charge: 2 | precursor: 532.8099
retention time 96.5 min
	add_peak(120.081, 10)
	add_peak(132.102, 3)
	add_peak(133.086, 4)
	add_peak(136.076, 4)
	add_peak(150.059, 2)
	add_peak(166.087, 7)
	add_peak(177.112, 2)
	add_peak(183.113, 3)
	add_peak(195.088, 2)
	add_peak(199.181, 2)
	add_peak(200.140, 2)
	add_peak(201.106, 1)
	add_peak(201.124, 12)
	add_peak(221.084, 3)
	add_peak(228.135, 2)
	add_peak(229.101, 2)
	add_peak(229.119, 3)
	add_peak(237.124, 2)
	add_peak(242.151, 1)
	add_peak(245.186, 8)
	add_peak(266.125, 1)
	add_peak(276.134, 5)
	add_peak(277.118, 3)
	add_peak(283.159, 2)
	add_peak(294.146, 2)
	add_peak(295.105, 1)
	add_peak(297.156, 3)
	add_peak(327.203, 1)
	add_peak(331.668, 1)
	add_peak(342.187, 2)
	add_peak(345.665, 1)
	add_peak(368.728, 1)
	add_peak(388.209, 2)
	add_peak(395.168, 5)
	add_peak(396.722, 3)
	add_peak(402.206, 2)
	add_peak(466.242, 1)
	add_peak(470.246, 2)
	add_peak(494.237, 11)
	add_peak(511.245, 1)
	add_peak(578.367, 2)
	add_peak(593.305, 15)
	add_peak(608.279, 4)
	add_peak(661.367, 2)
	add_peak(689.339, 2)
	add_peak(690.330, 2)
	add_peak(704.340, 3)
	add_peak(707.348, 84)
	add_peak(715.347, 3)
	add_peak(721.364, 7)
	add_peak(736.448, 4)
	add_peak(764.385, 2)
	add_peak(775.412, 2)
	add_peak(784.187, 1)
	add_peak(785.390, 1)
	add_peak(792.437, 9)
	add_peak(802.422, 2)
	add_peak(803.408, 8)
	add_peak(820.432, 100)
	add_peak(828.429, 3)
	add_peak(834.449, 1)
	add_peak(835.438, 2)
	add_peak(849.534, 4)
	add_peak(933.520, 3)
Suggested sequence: GHAEVVNLLL
How sure: 0.99
Cleavages seen: 8 of 9
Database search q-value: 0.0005
From protein: Poly [ADP-ribose] polymerase tankyrase-2 (TNKS2, Q9H2K2)
Taxon: Homo sapiens
Order not fixed by the main ion series: G1-H2
Annotated peaks:
	add_peak(120.081, 10) = unassigned
	add_peak(132.102, 3) = y1
	add_peak(133.086, 4) = unassigned
	add_peak(136.076, 4) = unassigned
	add_peak(150.059, 2) = unassigned
	add_peak(166.087, 7) = unassigned
	add_peak(177.112, 2) = unassigned
	add_peak(183.113, 3) = unassigned
	add_peak(195.088, 2) = b2
	add_peak(199.181, 2) = unassigned
	add_peak(200.140, 2) = internal NL-28
	add_peak(201.106, 1) = unassigned
	add_peak(201.124, 12) = internal EV-28
	add_peak(221.084, 3) = unassigned
	add_peak(228.135, 2) = internal NL
	add_peak(229.101, 2) = unassigned
	add_peak(229.119, 3) = internal EV
	add_peak(237.124, 2) = unassigned
	add_peak(242.151, 1) = unassigned
	add_peak(245.186, 8) = y2
	add_peak(266.125, 1) = b3
	add_peak(276.134, 5) = unassigned
	add_peak(277.118, 3) = unassigned
	add_peak(283.159, 2) = unassigned
	add_peak(294.146, 2) = unassigned
	add_peak(295.105, 1) = unassigned
	add_peak(297.156, 3) = b6^2+
	add_peak(327.203, 1) = internal VNL
	add_peak(331.668, 1) = unassigned
	add_peak(342.187, 2) = unassigned
	add_peak(345.665, 1) = b7-17^2+
	add_peak(368.728, 1) = unassigned
	add_peak(388.209, 2) = unassigned
	add_peak(395.168, 5) = b4
	add_peak(396.722, 3) = unassigned
	add_peak(402.206, 2) = b8-17^2+
	add_peak(466.242, 1) = a5
	add_peak(470.246, 2) = unassigned
	add_peak(494.237, 11) = b5
	add_peak(511.245, 1) = unassigned
	add_peak(578.367, 2) = unassigned
	add_peak(593.305, 15) = b6
	add_peak(608.279, 4) = unassigned
	add_peak(661.367, 2) = unassigned
	add_peak(689.339, 2) = b7-18
	add_peak(690.330, 2) = unassigned
	add_peak(704.340, 3) = unassigned
	add_peak(707.348, 84) = b7
	add_peak(715.347, 3) = unassigned
	add_peak(721.364, 7) = unassigned
	add_peak(736.448, 4) = unassigned
	add_peak(764.385, 2) = unassigned
	add_peak(775.412, 2) = unassigned
	add_peak(784.187, 1) = unassigned
	add_peak(785.390, 1) = unassigned
	add_peak(792.437, 9) = a8
	add_peak(802.422, 2) = b8-18
	add_peak(803.408, 8) = b8-17
	add_peak(820.432, 100) = b8
	add_peak(828.429, 3) = unassigned
	add_peak(834.449, 1) = unassigned
	add_peak(835.438, 2) = unassigned
	add_peak(849.534, 4) = unassigned
	add_peak(933.520, 3) = b9

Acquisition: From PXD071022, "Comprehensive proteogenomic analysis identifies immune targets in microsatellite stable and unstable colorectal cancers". The sample was obtained from Homo sapiens. Sample details: material: primary tumor tissue (colon); clinical group: colorectal adenocarcinoma; extract: HLA class I peptides (W6/32 immunoprecipitation). The peptides went into the measurement without being digested by a protease. Instrument | Orbitrap Ascend.